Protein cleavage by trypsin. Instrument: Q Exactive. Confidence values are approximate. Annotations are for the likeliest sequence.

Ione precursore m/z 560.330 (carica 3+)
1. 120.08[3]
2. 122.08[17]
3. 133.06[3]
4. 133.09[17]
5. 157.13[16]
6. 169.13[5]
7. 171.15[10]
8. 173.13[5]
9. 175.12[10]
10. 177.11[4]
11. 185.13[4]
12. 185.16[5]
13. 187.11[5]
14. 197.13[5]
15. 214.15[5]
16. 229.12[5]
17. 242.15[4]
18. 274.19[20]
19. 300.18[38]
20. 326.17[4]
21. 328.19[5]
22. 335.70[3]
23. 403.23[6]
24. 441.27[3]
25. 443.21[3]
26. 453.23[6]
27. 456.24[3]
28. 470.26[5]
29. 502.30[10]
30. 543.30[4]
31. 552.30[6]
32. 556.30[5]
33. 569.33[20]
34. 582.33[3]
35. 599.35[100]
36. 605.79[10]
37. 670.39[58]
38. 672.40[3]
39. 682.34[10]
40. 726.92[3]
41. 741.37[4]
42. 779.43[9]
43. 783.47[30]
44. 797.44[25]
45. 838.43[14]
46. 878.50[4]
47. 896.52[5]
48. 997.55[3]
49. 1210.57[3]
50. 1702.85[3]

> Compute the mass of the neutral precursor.
A neutral mass of 1677.968 Da follows from (m/z − 1.00728) × 3.

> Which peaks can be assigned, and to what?
ion	m/z
y1	175.12
y2	274.19
y3	403.23
y4	502.30
y5	599.35
y5²⁺	300.18
y6	670.39
y6²⁺	335.70
y7	783.47
b2	242.15
b4	470.26
b5	569.33
b7	797.44
b8	896.52
y5-NH3	582.33
b4-NH3	453.23
b5-NH3	552.30
b7-H2O	779.43
b8-H2O	878.50
a2	214.15
int(IA-CO)	157.13
int(PV-CO)	169.13
int(IA)	185.13
int(PV)	197.13
int(LD)	229.12
int(PVE)	326.17
int(LDV)	328.19
int(ILDV)	441.27
int(DVID)	443.21

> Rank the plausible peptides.
1. QILDVIDVIAPVEVR, probability 99%

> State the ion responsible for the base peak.
m/z 599.35 represents y5, namely the last 5 residues (PVEVR), charge 1+.

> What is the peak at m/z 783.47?
Ion: y7. m/z: 783.47. Corresponds to the last 7 residues (IAPVEVR), charge 1+.

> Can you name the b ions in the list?
b2, b4, b5, b7 and b8.

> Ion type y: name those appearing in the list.
y1, y2, y3, y4, y5, y6 and y7.